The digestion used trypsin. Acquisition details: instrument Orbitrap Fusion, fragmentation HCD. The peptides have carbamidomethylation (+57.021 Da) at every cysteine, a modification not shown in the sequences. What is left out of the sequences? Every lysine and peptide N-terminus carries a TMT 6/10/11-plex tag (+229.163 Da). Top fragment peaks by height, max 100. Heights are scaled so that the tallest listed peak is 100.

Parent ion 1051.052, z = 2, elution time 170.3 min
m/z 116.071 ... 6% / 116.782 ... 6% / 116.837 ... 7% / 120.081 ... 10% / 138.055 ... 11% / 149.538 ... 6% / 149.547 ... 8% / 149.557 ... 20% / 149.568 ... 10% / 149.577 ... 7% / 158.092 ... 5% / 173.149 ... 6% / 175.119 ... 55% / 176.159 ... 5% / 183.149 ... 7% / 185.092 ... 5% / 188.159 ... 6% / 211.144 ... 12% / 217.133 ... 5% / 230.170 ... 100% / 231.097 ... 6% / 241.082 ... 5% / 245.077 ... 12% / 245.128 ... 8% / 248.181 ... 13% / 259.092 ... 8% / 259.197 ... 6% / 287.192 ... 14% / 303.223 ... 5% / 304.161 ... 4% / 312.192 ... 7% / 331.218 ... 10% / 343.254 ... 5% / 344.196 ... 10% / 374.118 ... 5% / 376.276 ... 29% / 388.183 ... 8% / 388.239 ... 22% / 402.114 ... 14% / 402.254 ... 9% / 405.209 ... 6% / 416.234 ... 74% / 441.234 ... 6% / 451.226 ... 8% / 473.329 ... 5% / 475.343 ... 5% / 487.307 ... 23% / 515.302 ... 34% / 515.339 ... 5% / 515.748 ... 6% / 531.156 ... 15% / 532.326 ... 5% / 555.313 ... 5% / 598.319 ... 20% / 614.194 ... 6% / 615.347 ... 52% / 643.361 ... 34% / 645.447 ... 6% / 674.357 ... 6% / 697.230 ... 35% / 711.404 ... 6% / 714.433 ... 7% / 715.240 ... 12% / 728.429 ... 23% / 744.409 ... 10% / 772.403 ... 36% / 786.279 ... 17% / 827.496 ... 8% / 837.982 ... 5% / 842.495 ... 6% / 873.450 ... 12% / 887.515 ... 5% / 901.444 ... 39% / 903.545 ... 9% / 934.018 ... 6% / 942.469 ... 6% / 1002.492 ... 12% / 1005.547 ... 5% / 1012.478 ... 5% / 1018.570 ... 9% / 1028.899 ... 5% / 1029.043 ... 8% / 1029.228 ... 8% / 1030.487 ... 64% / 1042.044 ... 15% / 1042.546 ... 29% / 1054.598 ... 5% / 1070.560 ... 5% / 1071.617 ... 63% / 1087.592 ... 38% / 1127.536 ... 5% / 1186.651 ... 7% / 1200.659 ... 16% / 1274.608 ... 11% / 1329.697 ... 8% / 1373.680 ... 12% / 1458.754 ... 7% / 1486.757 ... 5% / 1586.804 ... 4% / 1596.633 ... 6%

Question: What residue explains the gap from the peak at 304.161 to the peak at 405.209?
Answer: A gap of 101.048 fits threonine (T), residue mass 101.048.

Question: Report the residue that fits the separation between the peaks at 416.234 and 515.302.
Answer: Here the gap is 99.068, a match for valine (V) with its residue mass of 99.068.

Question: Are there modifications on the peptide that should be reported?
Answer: No, none to report.

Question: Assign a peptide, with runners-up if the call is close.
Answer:
#1 GEVQEEEPFVLPLTER (99%)

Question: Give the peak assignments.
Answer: 120.081 = imm F; 158.092 = y1-NH3; 175.119 = y1; 183.149 = internal LP-CO; 211.144 = internal LP; 217.133 = internal PF-CO; 230.170 = whole tag; 231.097 = internal TE; 241.082 = internal EE-H2O; 245.128 = internal PF; 259.092 = internal EE; 259.197 = a1; 287.192 = b1; 304.161 = y2; 312.192 = internal PLT; 344.196 = internal PFV; 388.183 = y3-NH3; 388.239 = a2; 405.209 = y3; 416.234 = b2; 441.234 = internal PLTE; 487.307 = a3; 515.302 = b3; 598.319 = y5-NH3; 615.347 = y5; 643.361 = b4; 711.404 = y6-NH3; 728.429 = y6; 744.409 = a5; 772.403 = b5; 827.496 = y7; 873.450 = a6; 901.444 = b6; 1002.492 = a7; 1012.478 = b7-H2O; 1030.487 = b7; 1042.044 = precursor-H2O^2+; 1042.546 = precursor-NH3^2+; 1054.598 = y9-NH3; 1071.617 = y9; 1127.536 = b8; 1200.659 = y10; 1274.608 = b9; 1329.697 = y11; 1373.680 = b10; 1458.754 = y12; 1486.757 = b11; 1586.804 = y13
Likely interfering peptide: TAIQAAGYPDKVVIGM(ox)DVAASEFYR/3 at m/z 1049.56, with 402.254 = b2; 515.339 = b3; 714.433 = b5; 842.495 = b7; 942.469 = y8